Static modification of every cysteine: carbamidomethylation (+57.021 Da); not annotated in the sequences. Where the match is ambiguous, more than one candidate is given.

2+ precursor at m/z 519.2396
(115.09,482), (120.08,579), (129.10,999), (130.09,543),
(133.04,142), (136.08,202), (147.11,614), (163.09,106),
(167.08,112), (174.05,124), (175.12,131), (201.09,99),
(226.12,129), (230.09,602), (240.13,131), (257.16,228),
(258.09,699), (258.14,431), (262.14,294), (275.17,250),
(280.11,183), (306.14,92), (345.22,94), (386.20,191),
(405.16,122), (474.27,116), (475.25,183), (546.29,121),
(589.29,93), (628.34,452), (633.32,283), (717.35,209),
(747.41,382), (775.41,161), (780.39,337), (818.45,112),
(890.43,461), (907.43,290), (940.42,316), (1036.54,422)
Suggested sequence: PCFSAAEQK
Assignment confidence: confident
Modifications: only the fixed ones
Molecular formula: C44H68N12O15S
Monoisotopic mass: 1036.4648 Da
Mass error: -0.1 ppm
Intensity explained: 59%
Cleavages seen: 7 of 8
Order not shown by the fragments: A6-E7
Fragment annotation: 120.08 imm F, 129.10 y1-18, 130.09 y1-17, 133.04 imm C(cam), 147.11 y1, 201.09 int(AE), 230.09 a2, 257.16 y2-18, 258.09 b2, 258.14 y2-17, 275.17 y2, 386.20 y3-18, 405.16 b3, 475.25 y4, 546.29 y5, 633.32 y6, 780.39 y7, 940.42 y8

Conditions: The study covers Spodoptera frugiperda and Trichoplusia ni. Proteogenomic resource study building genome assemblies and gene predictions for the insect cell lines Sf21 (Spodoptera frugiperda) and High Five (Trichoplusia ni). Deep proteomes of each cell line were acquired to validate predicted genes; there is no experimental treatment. Experimental condition: strain: Sf21; material: cells; extract: tryptic peptides, high pH reversed-phase prefractionated; method: MaxQuant Andromeda peak list, HCD FTMS. Enzyme used for proteolysis: trypsin. The software merged each recognised isotope cluster into one peak at charge 1.